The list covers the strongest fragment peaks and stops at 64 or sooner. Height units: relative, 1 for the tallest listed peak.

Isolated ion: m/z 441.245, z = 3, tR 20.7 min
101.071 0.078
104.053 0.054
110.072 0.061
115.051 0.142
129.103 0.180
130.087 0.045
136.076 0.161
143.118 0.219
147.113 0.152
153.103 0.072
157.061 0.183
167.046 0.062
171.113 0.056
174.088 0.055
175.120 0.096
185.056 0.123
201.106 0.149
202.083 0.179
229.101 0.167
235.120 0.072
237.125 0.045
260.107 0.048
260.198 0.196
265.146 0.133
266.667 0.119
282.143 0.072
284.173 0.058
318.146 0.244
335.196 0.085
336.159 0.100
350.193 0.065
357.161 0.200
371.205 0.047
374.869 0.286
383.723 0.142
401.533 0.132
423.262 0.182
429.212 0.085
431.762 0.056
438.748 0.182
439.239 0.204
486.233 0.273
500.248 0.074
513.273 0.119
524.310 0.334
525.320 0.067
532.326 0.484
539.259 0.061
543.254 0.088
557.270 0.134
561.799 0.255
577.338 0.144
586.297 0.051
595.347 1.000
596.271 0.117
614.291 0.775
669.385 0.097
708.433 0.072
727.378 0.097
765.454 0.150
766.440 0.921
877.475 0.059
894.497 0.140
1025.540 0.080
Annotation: 115.051 b2 | 129.103 y1-H2O | 130.087 y1-NH3 | 136.076 immonium Y | 143.118 int GI-CO | 147.113 y1 | 171.113 int GI | 260.198 y2 | 318.146 int ATY-H2O | 336.159 int ATY | 423.262 y3 | 429.212 b5 | 438.748 y9-NH3²⁺ | 486.233 b6 | 524.310 y4 | 539.259 b7-H2O | 557.270 b7 | 577.338 y5-H2O | 586.297 a8 | 595.347 y5 | 614.291 b8 | 708.433 y6 | 727.378 b9 | 765.454 y7
Candidate peptides:
  GGKADGAGIATYLK (0.99)
Modifications: none; Molecular formula: C58H96N16O19; Calculated mass: 1320.7038 Da; Explained intensity: 48%; Protein: Amino acid ABC transporter, periplasmic-binding protein (DVU_0712, Q72E67); Position in protein: 322-335; Taxon: Nitratidesulfovibrio vulgaris; Precursor neutral mass: 1320.713 Da; Order taken from the database: K3-D5
Probably mixed in: SNPMQPHPLFR (3+), giving 175.120 y1 | 202.083 b2 | 532.326 y4 | 669.385 y5 | 766.440 y6 | 894.497 y7 | 1025.540 y8

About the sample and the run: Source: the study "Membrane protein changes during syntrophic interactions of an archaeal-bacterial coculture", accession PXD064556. Organisms in this study: Nitratidesulfovibrio vulgaris str. Hildenborough and Methanococcus maripaludis S2. The sample: material: whole cells; medium: CCMA medium, anaerobic, 37 °C; time: stationary phase. Enzymatic digestion was performed using trypsin. MS2 spectra: HCD, acquired on Orbitrap Exploris 480.